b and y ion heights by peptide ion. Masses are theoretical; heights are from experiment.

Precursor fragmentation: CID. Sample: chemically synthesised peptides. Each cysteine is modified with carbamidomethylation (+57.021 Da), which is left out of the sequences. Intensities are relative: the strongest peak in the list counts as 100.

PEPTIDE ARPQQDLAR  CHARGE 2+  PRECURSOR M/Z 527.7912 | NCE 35
pk 175.12 20 y1
pk 227.13 3 b4++
pk 228.15 8 b2
pk 246.16 4 y2
pk 291.16 1 b5++
pk 325.20 5 b3
pk 359.24 81 y3
pk 405.22 6 b7++
pk 414.22 32 y7++
pk 440.74 14 b8++
pk 453.26 7 b4
pk 474.27 14 y4
pk 492.27 18 y8++
pk 581.32 5 b5
pk 602.33 15 y5
pk 696.34 100 b6
pk 730.38 3 y6
pk 809.43 11 b7
pk 827.44 66 y7
pk 880.46 31 b8

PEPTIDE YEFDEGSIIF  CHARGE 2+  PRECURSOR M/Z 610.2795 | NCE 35
pk 279.17 21 y2
pk 293.11 4 b2
pk 392.25 10 y3
pk 440.18 5 b3
pk 479.29 9 y4
pk 536.31 56 y5
pk 555.21 12 b4
pk 665.35 5 y6
pk 684.25 20 b5
pk 741.27 10 b6
pk 780.38 8 y7
pk 828.30 13 b7
pk 927.45 3 y8
pk 941.39 46 b8
pk 1054.47 100 b9
pk 1056.49 3 y9

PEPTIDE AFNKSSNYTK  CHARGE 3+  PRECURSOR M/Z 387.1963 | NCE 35
pk 147.11 1 y1
pk 206.12 1 y3++
pk 219.11 15 b2
pk 231.13 1 b4++
pk 248.16 1 y2
pk 263.14 2 y4++
pk 274.64 1 b5++
pk 306.65 1 y5++
pk 318.16 1 b6++
pk 333.16 1 b3
pk 350.17 2 y6++
pk 375.18 14 b7++
pk 411.22 3 y3
pk 414.22 4 y7++
pk 456.71 12 b8++
pk 461.25 1 b4
pk 471.24 100 y8++
pk 507.24 1 b9++
pk 525.27 3 y4
pk 544.77 36 y9++
pk 548.28 1 b5
pk 612.30 1 y5
pk 635.31 1 b6
pk 699.33 3 y6
pk 749.36 1 b7

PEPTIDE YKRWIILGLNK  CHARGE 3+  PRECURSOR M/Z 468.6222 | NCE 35
pk 147.11 2 y1
pk 216.13 1 y4++
pk 261.16 3 y2
pk 272.68 4 y5++
pk 292.17 1 b2
pk 317.68 1 b4++
pk 329.22 2 y6++
pk 374.22 18 b5++
pk 374.24 18 y3
pk 385.76 1 y7++
pk 430.76 100 b6++
pk 431.26 100 y4
pk 448.27 2 b3
pk 478.80 1 y8++
pk 487.30 16 b7++
pk 515.81 5 b8++
pk 544.35 51 y5
pk 556.85 12 y9++
pk 572.36 7 b9++
pk 620.90 6 y10++
pk 629.38 16 b10++
pk 634.35 3 b4
pk 657.43 18 y6
pk 747.43 10 b5
pk 770.51 1 y7
pk 860.51 5 b6
pk 956.59 1 y8
pk 973.60 1 b7
pk 1030.62 1 b8
pk 1112.69 1 y9
pk 1143.70 1 b9